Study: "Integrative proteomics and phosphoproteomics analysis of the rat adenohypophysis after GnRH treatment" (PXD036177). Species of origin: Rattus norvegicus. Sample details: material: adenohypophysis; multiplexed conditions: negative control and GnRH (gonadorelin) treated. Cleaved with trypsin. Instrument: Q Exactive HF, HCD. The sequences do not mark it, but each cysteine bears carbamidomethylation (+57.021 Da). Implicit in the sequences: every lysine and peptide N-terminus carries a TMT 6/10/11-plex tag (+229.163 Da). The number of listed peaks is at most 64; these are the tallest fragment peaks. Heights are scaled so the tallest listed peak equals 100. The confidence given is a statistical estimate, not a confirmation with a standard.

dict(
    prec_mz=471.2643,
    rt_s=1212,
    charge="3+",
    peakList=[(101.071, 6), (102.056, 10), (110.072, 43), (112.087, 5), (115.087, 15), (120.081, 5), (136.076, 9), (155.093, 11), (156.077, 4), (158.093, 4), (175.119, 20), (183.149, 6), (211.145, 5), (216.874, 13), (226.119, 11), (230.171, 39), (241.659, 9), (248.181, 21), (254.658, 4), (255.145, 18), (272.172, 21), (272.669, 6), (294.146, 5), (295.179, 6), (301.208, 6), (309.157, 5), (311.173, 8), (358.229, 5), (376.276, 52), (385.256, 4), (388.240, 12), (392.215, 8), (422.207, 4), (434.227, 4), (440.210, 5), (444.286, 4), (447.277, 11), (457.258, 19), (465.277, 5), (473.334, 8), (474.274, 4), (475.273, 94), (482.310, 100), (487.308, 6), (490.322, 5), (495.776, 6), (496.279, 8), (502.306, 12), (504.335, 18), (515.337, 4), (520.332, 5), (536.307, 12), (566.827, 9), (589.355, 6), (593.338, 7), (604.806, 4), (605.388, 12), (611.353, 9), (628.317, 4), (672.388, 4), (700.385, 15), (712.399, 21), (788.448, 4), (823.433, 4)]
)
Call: ASSPQTEPLPR (99%)
Modified residues: only the fixed ones
Elemental formula: C58[13C]4H103N16[15N]O20
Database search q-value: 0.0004
Residues whose order the peaks leave open: P4-Q5
Labelled peaks: 101.071: imm Q; 102.056: imm E; 112.087: imm R-NH3; 158.093: y1-NH3+; 175.119: y1+; 183.149: int. PL-CO; 211.145: int. PL; 226.119: int. PQ; 230.171: cleaved tag; 241.659: y4++; 255.145: y2-NH3+; 272.172: y2+; 301.208: b1+; 385.256: y3+; 388.240: b2+; 447.277: a3+; 457.258: b3-H2O+; 475.273: b3+; 482.310: y4+; 593.338: y5-H2O+; 611.353: y5+; 672.388: a5+; 700.385: b5+; 712.399: y6+; 823.433: y7-NH3+